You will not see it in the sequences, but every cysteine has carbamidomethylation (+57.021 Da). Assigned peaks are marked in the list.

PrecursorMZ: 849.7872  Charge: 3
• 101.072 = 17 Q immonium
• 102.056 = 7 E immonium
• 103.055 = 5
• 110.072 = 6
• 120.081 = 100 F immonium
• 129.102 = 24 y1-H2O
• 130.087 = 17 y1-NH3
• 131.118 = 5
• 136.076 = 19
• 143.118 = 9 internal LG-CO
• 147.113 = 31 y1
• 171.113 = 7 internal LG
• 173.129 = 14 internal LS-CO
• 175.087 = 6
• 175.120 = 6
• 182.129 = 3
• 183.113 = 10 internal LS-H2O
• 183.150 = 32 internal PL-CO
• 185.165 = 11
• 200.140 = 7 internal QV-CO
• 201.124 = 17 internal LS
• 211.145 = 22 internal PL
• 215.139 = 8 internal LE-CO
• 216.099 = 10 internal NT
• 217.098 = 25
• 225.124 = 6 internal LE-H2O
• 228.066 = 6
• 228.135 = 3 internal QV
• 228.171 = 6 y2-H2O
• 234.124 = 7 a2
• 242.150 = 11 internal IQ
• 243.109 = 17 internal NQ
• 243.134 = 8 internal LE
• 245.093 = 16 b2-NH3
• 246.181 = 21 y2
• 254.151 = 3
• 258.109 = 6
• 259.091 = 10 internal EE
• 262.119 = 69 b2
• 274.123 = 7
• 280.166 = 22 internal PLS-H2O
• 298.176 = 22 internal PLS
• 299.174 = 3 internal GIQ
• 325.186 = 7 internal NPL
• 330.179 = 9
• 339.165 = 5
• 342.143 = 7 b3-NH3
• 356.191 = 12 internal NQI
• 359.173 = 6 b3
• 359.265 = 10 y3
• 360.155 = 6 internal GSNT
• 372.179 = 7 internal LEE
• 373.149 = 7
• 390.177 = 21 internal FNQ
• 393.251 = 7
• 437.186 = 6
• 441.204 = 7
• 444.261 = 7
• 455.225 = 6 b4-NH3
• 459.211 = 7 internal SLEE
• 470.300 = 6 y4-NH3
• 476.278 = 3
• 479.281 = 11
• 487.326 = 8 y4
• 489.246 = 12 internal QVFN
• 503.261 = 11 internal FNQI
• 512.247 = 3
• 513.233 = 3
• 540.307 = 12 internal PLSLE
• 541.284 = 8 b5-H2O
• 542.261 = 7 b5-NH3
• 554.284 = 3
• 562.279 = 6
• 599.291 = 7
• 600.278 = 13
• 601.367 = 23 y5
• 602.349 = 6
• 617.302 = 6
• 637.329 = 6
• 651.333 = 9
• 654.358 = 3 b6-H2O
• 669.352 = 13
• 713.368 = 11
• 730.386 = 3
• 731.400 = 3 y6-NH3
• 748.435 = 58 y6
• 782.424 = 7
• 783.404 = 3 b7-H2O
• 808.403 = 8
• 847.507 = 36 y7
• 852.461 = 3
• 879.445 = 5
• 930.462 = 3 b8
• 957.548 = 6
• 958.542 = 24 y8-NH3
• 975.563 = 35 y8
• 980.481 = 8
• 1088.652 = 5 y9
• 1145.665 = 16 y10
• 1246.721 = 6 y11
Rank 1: FNPLSLEELGSNTGIQVFNQIVK [0.99]
Formula: C115H183N29O36 | Precursor mass error: +0.7 ppm | Protein match: Glia-derived nexin (SERPINE2, P07093) | Organism: Homo sapiens

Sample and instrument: The sample analysed here came from Homo sapiens. Interleukin 1-beta stimulated fibroblasts fractionated into nuclear proteins; bottom-up digestion, data-dependent LC-MS/MS on a Q Exactive Orbitrap, MaxQuant label-free quantification. Sample conditions: material: fibroblast cells; treatment: interleukin 1-beta; extract: nuclear protein fraction; method: data-dependent LC-MS/MS, Q Exactive, label-free. Fragmentation was done with HCD.